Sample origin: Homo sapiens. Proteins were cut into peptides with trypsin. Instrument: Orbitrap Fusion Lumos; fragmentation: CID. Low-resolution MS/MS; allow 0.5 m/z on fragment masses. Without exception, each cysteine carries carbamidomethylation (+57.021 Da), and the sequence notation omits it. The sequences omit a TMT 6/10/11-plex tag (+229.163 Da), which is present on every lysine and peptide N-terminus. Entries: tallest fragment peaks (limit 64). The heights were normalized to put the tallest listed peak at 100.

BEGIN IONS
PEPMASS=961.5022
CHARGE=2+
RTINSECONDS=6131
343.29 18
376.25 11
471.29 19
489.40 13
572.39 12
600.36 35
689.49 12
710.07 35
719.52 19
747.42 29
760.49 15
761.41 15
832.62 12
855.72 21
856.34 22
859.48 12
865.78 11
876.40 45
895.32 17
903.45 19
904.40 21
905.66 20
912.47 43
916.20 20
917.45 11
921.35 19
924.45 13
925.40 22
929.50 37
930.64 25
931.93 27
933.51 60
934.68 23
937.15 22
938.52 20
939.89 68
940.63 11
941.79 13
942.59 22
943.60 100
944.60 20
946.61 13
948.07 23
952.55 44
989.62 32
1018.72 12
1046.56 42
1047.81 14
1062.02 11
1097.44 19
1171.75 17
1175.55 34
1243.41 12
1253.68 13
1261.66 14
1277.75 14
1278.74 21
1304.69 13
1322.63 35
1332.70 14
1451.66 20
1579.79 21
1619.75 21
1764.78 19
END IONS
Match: LQEFWISQASAEQR [high, 99%]
Bond coverage: 9 of 13 | Organism: Homo sapiens | Residues whose order the peaks leave open: S7-Q8, S10-E12, Q13-R14
Peak assignments:
b1	343.29
b2	471.29
a3	572.39
b3	600.36
a4	719.52
b4	747.42
y8	876.40
b5	933.51
b5 iso1	934.68
p-H2O++	952.55
y9	989.62
b6	1046.56
y10	1175.55
b8	1261.66
a9 or y11-H2O	1304.69
y11	1322.63
b9	1332.70
y12	1451.66
y13	1579.79
b12	1619.75